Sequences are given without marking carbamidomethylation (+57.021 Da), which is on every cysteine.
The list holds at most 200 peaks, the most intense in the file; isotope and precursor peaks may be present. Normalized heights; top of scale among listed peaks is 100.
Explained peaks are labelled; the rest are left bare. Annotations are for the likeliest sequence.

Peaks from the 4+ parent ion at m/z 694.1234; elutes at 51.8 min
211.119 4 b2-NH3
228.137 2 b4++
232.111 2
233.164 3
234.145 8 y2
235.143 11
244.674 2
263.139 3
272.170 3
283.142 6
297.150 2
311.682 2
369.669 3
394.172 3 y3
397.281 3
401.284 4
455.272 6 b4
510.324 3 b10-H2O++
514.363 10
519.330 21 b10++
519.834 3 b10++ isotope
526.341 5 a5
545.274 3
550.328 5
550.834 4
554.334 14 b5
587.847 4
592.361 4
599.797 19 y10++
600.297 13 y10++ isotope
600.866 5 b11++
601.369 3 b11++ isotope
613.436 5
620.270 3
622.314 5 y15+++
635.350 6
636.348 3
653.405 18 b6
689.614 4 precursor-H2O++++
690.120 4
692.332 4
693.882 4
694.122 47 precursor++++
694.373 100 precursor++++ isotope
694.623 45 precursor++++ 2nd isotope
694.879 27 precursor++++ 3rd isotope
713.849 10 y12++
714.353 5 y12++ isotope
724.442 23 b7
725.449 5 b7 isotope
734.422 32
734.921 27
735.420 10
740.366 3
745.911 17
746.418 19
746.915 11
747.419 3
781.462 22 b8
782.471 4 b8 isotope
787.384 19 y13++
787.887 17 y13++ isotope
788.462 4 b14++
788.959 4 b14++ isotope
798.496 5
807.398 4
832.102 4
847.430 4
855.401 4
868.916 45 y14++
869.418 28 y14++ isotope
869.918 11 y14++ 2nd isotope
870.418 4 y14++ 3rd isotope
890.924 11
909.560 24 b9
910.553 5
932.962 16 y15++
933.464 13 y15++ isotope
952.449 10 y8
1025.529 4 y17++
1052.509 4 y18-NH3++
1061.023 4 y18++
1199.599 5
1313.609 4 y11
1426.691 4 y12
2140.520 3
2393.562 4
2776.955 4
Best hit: ARVQVVAGKKYFIDFVARETTCSK, probability 0.99
Precursor error: -3.6 ppm | Matched intensity: 70% | Cleavages seen: 14 of 23 | Source protein: Kininogen-1 (KNG1, P01042) | Location: 307-330

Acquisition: Sample from Homo sapiens. Sample details: material: urine; method: MStern blot, Q Exactive, 75 min gradient, DDA. Digestion was done with trypsin. The fragments were produced by HCD.